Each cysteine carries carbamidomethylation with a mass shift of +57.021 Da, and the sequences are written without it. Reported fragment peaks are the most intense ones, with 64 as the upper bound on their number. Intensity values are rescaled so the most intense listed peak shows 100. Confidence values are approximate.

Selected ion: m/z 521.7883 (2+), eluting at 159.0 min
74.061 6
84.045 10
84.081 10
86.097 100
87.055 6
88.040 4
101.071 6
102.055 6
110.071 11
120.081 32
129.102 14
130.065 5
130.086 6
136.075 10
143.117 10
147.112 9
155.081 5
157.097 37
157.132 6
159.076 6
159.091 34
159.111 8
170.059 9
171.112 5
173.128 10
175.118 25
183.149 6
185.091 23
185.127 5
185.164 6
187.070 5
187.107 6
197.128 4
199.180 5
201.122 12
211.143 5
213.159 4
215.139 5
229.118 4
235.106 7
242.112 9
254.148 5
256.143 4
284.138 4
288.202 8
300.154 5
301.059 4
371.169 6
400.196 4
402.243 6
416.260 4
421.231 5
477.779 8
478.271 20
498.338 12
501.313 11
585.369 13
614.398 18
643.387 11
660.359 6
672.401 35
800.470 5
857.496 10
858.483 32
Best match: SPWSSPLLR - 0.99
Chemical formula: C48H75N13O13
Monoisotopic mass: 1041.5607 Da
Precursor error: +1.3 ppm
Explained intensity: 51%
Backbone bonds with an ion: 7 of 8
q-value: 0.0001
Precursor neutral mass: 1041.562 Da
Residues whose order the peaks leave open: P6-L7
Ions assigned:
immonium L/I: 86.10
a2: 157.10
immonium W: 159.09
y1: 175.12
PL-CO internal: 183.15
b2: 185.09
PL internal: 211.14
PW-CO internal: 256.14
PW internal: 284.14
y2: 288.20
b3: 371.17
y7-NH3++: 421.23
y8++: 478.27
y4: 498.34
y5: 585.37
y6: 672.40
y7: 858.48

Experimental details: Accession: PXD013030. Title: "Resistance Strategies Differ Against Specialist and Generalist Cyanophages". Sample conditions: organism: Synechococcus; treatment: cyanophage infection. The proteins were cleaved with trypsin. Data were collected with HCD fragmentation on Q Exactive.